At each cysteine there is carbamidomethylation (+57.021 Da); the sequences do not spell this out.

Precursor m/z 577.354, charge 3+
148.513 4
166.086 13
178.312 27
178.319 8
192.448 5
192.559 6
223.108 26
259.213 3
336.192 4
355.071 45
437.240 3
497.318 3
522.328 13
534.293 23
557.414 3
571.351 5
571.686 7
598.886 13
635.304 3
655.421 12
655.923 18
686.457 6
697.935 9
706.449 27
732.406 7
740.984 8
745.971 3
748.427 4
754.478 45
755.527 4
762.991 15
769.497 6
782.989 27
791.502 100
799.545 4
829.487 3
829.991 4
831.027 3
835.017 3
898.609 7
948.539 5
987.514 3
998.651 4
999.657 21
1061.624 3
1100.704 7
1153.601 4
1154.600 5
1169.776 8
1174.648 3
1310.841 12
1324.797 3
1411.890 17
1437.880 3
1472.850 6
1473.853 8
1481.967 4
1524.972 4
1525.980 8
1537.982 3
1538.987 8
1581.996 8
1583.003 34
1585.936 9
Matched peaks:
mz,ion
166.086,y(1)+ +F
223.108,y(2)+ +G
336.192,y(3)+ +I
437.240,y(4)+ +T
534.293,y(5)+ +P
748.427,y(7)+ +TI
948.539,y(9)+ +VT
1061.624,y(10)+ +I
732.406,z(7)+
1174.648,z(11)+
1472.850,z(14)+ +KLG
1585.936,z(15)+ +L
598.886,b(11)++
697.935,b(13)++ +PT
754.478,b(14)++ +I
782.989,b(15)++ +G
259.213,c(2)+ +KL
557.414,c(5)+ +KLG
686.457,c(6)+ +E
799.545,c(7)+ +I
898.609,c(8)+ +V
999.657,c(9)+ +T
1100.704,c(10)+ +T
1310.841,c(12)+ +IP
655.923,c(12)++
1411.890,c(13)+ +T
706.449,c(13)++
1524.972,c(14)+ +I
762.991,c(14)++
1581.996,c(15)+ +G
791.502,c(15)++
1473.853,z(14)+H+
745.971,b(14)-NH3++
998.651,c(9)-H+
571.351,p-H2O+++
571.686,p-H2O+++ isotope
Leading candidate: KLKLGEIVTTIPTIGF (confidence 99%)
Mods: none
Explained intensity: 67%
Precursor neutral mass: 1729.040 Da
Order not shown by the fragments: K3-G5

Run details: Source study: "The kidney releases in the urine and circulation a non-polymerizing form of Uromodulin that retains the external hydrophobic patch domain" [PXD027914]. Source organism: Homo sapiens. Sample conditions: method: Orbitrap Fusion Lumos, chymotrypsin digest, EThcD. Protease: chymotrypsin. Method used for fragmentation: EThcD.